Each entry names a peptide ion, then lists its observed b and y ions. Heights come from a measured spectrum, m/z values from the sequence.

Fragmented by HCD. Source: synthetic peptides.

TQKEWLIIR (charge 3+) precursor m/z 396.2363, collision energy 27
175.119,180 y1 / 201.147,50 y3++ / 230.114,90 b2 / 257.689,20 y4++ /
288.203,460 y2 / 337.169,40 b5++ / 358.208,20 b3 / 393.711,30 b6++ /
401.287,999 y3 / 479.298,130 y7++ / 487.251,60 b4 / 514.371,270 y4 /
543.327,20 y8++ / 673.330,80 b5 / 700.450,100 y5 / 786.414,30 b6 /
829.493,90 y6

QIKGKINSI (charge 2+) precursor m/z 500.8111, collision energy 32
132.102,130 y1 / 219.134,380 y2 / 242.150,90 b2 / 333.177,100 y3 /
380.240,140 y7++ / 391.748,30 b7++ / 435.264,380 b8++ / 436.782,30 y8++ /
446.261,30 y4 / 555.361,20 b5 / 574.356,50 y5 / 631.377,519 y6 /
668.445,50 b6 / 759.472,999 y7 / 782.488,20 b7 / 869.520,40 b8 /
872.556,40 y8

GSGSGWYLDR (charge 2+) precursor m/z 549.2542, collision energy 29
145.061,270 b2 / 175.119,230 y1 / 202.082,30 b3 / 289.114,80 b4 /
290.146,190 y2 / 346.136,40 b5 / 376.690,40 y5++ / 403.230,330 y3 /
405.201,20 y6++ / 448.717,30 y7++ / 532.215,40 b6 / 566.293,999 y4 /
752.373,400 y5 / 808.362,10 b8 / 809.394,729 y6 / 896.426,220 y7 /
953.448,390 y8

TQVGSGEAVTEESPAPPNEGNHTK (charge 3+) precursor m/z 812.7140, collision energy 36
147.113,10 y1 / 230.114,999 b2 / 248.160,60 y2 / 329.182,110 b3 /
385.219,70 y3 / 448.715,70 y8++ / 473.235,60 b5 / 497.241,440 y9++ /
499.262,20 y4 / 556.284,130 y5 / 659.299,40 b7 / 685.326,70 y6 /
730.337,80 b8 / 799.369,110 y7 / 896.422,280 y8 / 993.475,959 y9 /
1064.512,100 y10 / 1161.565,240 y11 / 1248.597,110 y12 / 1377.639,40 y13 /
1506.682,30 y14 / 1607.730,50 y15

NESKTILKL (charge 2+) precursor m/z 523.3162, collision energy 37
132.102,240 y1 / 244.093,529 b2 / 260.197,999 y2 / 331.125,160 b3 /
373.281,280 y3 / 401.773,60 y7++ / 459.220,100 b4 / 466.295,100 y8++ /
486.365,100 y4 / 560.267,300 b5 / 587.413,190 y5 / 673.352,280 b6 /
715.508,90 y6 / 786.436,100 b7 / 802.540,330 y7 / 931.582,50 y8

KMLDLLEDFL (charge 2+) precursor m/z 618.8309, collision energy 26
132.102,350 y1 / 260.143,20 b2 / 279.170,290 y2 / 373.227,80 b3 /
394.197,30 y3 / 422.236,30 b7++ / 479.749,50 b8++ / 488.254,80 b4 /
523.240,40 y4 / 601.338,220 b5 / 636.324,30 y5 / 714.422,320 b6 /
843.464,230 b7 / 958.491,999 b8 / 1105.560,509 b9

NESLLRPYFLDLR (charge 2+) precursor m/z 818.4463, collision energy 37
175.119,320 y1 / 244.093,90 b2 / 288.203,999 y2 / 331.125,50 b3 /
403.230,30 y3 / 696.904,50 y11++ / 713.394,90 b6 / 923.499,170 y7 /
1120.579,30 b9 / 1348.690,519 b11 / 1461.774,30 b12

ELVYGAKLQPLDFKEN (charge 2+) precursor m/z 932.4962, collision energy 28
243.134,809 b2 / 262.103,70 y2 / 342.202,480 b3 / 390.198,440 y3 /
505.266,70 b4 / 537.267,659 y4 / 550.311,10 b10++ / 562.287,60 b5 /
616.338,40 y10++ / 633.324,170 b6 / 651.856,20 y11++ / 652.294,210 y5 /
664.366,60 b12++ / 680.367,90 y12++ / 737.901,30 b13++ / 761.419,100 b7 /
761.899,430 y13++ / 765.378,40 y6 / 801.948,60 b14++ / 811.433,290 y14++ /
862.430,999 y7 / 866.469,969 b15++ / 867.975,80 y15++ / 874.503,360 b8 /
990.489,100 y8 / 1002.562,809 b9 / 1099.615,60 b10 / 1103.573,160 y9 /
1212.699,120 b11 / 1231.668,130 y10 / 1302.705,70 y11 / 1327.726,380 b12 /
1359.727,220 y12 / 1474.794,140 b13 / 1522.790,180 y13 / 1602.889,30 b14 /
1621.858,30 y14